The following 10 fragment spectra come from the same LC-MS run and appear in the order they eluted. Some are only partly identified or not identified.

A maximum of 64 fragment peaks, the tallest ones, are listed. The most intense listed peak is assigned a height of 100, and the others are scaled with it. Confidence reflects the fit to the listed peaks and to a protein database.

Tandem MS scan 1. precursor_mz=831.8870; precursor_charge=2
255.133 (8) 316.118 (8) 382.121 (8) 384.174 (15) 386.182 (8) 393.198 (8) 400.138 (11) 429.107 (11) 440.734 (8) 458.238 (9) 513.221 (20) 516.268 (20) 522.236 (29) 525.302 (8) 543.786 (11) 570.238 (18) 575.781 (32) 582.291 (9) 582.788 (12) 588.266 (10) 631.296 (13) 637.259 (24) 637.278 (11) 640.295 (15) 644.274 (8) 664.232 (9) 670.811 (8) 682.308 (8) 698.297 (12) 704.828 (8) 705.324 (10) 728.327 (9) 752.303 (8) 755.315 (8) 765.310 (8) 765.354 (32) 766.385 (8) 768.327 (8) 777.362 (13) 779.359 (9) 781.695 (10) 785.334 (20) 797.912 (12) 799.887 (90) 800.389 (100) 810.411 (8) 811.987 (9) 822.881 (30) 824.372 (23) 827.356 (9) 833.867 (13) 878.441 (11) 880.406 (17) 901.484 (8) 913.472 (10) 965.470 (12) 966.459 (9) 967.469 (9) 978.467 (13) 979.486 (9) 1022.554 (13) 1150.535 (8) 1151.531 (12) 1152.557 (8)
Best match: no confident match

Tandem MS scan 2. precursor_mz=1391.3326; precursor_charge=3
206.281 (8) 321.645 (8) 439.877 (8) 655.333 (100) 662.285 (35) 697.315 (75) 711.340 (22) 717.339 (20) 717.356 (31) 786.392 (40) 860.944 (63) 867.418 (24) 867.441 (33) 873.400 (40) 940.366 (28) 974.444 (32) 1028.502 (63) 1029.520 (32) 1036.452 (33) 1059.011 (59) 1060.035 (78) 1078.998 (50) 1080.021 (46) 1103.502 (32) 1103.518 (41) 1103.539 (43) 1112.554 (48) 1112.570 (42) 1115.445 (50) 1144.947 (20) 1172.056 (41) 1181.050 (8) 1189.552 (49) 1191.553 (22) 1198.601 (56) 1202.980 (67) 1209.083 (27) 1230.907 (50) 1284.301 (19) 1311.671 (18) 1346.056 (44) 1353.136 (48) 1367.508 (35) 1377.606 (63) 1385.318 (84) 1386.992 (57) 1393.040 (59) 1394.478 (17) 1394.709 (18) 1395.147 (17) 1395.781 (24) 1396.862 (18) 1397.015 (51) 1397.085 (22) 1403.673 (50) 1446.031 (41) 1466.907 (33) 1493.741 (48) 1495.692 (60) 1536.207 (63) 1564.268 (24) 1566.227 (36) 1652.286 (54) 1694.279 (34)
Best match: unassigned

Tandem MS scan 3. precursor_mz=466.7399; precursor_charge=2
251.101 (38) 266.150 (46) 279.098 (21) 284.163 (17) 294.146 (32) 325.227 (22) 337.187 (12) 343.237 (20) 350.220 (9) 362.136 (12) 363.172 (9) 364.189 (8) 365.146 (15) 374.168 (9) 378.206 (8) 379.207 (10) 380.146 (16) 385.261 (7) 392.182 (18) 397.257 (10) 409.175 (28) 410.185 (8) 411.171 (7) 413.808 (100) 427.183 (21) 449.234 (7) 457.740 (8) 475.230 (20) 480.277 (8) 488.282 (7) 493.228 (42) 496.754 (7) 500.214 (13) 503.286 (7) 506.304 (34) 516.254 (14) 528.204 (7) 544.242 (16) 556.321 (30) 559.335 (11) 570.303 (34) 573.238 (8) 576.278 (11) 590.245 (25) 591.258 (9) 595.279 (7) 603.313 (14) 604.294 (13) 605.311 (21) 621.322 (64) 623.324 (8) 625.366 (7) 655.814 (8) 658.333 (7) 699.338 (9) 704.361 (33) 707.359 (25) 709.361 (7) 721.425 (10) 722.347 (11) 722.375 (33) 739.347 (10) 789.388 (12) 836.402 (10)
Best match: unidentified

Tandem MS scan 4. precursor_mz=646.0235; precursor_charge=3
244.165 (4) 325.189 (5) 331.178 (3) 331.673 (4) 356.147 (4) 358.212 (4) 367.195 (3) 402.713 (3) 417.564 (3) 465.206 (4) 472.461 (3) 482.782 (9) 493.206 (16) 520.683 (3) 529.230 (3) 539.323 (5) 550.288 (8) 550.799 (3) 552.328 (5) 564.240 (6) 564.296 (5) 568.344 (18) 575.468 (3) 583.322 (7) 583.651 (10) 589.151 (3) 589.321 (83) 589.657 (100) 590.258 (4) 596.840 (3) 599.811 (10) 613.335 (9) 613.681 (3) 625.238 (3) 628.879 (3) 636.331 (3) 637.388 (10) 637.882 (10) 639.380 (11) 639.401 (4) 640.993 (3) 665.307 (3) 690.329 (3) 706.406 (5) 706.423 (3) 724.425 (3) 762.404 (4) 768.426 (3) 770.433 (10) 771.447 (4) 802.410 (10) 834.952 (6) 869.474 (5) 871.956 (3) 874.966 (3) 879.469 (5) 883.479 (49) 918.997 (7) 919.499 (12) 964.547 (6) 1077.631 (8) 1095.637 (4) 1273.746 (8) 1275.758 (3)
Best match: no confident match

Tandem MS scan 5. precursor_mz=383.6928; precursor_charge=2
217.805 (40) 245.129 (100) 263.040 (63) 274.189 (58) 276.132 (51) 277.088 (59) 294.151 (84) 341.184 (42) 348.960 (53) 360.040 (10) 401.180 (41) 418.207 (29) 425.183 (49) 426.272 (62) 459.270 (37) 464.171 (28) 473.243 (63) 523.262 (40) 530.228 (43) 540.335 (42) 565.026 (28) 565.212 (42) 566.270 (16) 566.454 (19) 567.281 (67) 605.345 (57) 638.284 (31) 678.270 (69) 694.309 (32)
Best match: no peptide assigned

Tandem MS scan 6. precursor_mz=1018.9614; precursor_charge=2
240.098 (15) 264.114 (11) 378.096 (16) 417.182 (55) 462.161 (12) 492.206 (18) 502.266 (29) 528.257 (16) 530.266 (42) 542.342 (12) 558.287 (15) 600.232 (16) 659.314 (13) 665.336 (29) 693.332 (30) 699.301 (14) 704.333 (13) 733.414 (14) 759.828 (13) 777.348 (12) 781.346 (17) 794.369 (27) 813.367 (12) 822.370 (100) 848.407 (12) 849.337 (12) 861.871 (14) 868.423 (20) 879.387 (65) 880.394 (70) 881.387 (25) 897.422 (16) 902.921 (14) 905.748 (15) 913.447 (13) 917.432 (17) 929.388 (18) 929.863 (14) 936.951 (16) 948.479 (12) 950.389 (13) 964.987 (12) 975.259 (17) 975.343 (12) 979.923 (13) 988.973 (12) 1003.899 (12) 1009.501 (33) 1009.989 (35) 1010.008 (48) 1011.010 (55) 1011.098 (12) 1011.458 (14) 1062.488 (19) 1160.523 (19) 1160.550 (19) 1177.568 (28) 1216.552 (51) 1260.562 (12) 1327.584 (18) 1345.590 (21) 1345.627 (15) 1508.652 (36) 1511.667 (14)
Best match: none found

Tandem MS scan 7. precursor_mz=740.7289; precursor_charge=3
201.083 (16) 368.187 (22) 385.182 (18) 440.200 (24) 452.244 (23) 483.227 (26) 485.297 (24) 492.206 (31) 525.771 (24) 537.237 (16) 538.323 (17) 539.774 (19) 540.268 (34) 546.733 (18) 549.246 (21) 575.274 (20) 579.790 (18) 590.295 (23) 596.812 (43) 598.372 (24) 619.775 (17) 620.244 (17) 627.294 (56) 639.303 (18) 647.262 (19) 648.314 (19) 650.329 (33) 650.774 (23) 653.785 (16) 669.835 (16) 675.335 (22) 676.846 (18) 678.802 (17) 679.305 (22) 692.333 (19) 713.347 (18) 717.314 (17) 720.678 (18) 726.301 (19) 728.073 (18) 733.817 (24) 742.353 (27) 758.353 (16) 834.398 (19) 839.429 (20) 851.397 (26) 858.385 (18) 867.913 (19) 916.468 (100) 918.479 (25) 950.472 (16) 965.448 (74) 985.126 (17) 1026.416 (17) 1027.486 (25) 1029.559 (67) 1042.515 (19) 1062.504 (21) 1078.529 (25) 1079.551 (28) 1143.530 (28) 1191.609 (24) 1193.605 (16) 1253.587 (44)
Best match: unknown

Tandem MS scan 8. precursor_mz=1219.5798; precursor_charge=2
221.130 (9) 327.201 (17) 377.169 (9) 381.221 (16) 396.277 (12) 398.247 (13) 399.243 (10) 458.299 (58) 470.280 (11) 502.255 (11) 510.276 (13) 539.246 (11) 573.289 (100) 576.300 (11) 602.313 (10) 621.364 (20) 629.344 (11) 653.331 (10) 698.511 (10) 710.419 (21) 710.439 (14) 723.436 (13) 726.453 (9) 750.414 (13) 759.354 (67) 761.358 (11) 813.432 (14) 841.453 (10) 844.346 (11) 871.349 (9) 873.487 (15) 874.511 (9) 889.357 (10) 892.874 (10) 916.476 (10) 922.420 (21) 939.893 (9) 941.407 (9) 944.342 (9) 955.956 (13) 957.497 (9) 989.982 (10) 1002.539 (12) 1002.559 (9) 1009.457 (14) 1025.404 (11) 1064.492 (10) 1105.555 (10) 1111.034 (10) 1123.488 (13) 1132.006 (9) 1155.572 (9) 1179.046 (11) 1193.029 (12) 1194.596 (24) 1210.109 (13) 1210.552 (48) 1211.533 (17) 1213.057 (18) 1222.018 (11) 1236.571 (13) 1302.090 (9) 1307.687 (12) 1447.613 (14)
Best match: no confident match
Seems to contain ions of: INVLAAQYQSLLNSYGEPVDDK, charge 2, m/z 1219.11; its peaks: 327.201 is b3, 377.169 is y3, 573.289 is y5, 710.419 is b7, 759.354 is y7, 873.487 is b8, 922.420 is y8, 1123.488 is y10, 1236.571 is y11

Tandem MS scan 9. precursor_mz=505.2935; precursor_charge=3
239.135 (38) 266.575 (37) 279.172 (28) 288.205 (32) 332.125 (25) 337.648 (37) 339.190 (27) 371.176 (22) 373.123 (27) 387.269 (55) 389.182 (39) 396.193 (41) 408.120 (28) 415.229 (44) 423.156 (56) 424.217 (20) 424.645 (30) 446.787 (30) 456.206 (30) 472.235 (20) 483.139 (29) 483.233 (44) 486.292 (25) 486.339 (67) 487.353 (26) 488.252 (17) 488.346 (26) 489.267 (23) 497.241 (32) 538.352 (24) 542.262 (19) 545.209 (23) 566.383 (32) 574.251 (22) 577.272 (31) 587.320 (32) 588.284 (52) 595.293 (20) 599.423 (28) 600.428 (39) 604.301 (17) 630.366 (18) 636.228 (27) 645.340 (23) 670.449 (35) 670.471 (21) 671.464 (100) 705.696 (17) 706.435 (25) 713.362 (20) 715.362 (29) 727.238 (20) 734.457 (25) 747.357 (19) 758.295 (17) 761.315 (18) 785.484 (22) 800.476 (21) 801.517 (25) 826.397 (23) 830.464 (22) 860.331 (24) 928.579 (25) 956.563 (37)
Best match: unassigned

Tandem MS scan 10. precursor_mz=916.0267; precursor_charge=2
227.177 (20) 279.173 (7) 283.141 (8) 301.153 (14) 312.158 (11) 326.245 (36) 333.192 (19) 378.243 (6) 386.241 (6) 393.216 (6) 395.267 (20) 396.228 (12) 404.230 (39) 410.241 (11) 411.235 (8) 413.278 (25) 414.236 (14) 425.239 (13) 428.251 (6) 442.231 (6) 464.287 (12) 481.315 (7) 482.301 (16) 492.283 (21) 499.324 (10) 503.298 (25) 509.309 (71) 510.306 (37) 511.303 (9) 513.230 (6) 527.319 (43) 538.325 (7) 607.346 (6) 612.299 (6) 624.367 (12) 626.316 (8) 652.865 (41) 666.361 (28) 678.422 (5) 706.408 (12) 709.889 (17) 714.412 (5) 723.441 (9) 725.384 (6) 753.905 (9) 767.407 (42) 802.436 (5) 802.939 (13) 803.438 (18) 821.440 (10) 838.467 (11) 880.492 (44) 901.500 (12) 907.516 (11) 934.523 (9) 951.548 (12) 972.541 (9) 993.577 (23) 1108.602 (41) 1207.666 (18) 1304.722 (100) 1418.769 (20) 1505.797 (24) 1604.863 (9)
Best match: no peptide assigned

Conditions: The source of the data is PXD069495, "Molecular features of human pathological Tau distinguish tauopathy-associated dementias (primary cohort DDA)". Species sampled: Homo sapiens. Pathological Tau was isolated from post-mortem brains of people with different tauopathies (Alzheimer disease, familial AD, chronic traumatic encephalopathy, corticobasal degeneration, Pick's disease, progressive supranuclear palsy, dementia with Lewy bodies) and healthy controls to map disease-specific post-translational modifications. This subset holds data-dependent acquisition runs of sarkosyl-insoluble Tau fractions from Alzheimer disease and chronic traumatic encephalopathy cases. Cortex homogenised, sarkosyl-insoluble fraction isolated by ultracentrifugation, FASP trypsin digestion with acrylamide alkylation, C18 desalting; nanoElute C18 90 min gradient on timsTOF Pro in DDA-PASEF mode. Conditions of this sample: material: cerebral cortex; clinical group: chronic traumatic encephalopathy; extract: sarkosyl-insoluble fraction. Enzymatic digestion was performed using trypsin. The instrument in this experiment was timsTOF Pro.